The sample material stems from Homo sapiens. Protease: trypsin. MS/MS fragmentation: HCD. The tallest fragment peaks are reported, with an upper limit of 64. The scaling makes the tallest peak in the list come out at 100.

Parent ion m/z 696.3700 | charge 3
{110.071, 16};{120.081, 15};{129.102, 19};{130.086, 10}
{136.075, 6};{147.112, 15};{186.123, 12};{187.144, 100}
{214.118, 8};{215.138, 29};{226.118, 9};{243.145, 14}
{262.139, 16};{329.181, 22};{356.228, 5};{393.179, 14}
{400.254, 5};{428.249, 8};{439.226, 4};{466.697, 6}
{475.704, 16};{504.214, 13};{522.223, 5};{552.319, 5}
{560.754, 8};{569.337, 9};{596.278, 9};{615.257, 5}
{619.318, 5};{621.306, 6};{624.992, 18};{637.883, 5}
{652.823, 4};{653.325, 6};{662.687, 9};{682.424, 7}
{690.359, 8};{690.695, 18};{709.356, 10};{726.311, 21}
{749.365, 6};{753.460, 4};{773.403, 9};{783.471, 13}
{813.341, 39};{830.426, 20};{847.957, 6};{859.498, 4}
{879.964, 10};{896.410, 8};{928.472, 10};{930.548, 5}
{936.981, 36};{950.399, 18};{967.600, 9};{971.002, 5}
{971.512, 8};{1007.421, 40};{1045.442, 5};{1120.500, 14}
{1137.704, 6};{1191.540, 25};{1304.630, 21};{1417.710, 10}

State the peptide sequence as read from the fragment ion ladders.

The neutral mass calculated from the precursor m/z 696.3700 and charge 3+ is 2086.088 Da.

The y series goes from the C-terminus, and its starting value is water plus a proton (19.018):
y1 147.112: +128.094 = K
y2 262.139: +115.027 = D
y3 393.179: +131.040 = M
y4 522.223: +129.044 = E
y6 726.311: +204.088 = a gap that may be F + G (this step gives no order)
y7 813.341: +87.030 = S
y8 950.399: +137.058 = H
y9 1007.421: +57.022 = G
y10 1120.500: +113.079 = L/I
y11 1191.540: +71.040 = A
y12 1304.630: +113.090 = L/I
y13 1417.710: +113.080 = L/I
The last y ion falls 669.39 short of MH+, which corresponds to an unread stretch

b ions read from the N-terminal end; the starting point is a proton (1.007):
b2 215.138: +214.131 = a gap that may be L/I + T (this step gives no order)
b3 329.181: +114.043 = N
b4 428.249: +99.068 = V
b? 783.471: +355.222 = an unread stretch
b? 967.600: +184.129 = a gap that may be A + L/I (this step gives no order)
b? 1137.704: +170.104 = a gap that may be A + V, or G + L/I (this step gives no order)

Joining the ladders at b 428.249 and y 1417.710: 242.14 = a gap that may be E + L/I, or K + N (this step gives no order)

Reading, N- to C-terminus: <gap 214.131>NV<gap 242.14>LLALGHS<gap 204.088>EMDK (unresolved stretches are given as masses). L is written for L/I.

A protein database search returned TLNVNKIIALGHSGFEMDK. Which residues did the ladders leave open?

The gap of 214.131 is TL, calculated 214.132.
The gap of 242.14 is NK, calculated 242.138.
The gap of 204.088 is GF, calculated 204.090.
Its calculated mass is 2086.088 Da, and the precursor gives 2086.088.

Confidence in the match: confident
Peaks accounted for:
immonium H 110.07
immonium F 120.08
y1-H2O 129.10
y1-NH3 130.09
y1 147.11
int. NV-CO 186.12
a2 187.14
int. NV 214.12
b2 215.14
int. NK 243.15
y2 262.14
b3 329.18
int. NKI 356.23
y3 393.18
a4 400.25
b4 428.25
y8-H2O^2 466.70
y8^2 475.70
y9^2 504.21
y4 522.22
y10^2 560.75
y11^2 596.28
y17^3 624.99
b12^2 637.88
y12^2 652.82
y12^2+i 653.33
y18^3 662.69
precursor-H2O^3 690.36
precursor-NH3^3 690.70
y13^2 709.36
y6 726.31
y14^2 773.40
b7 783.47
y7 813.34
y15^2 830.43
b16^2 847.96
y16^2 879.96
y17-NH3^2 928.47
y17^2 936.98
y8 950.40
b9 967.60
b18^2 971.00
b18^2+i 971.51
y9 1007.42
y10 1120.50
b11 1137.70
y11 1191.54
y12 1304.63
y13 1417.71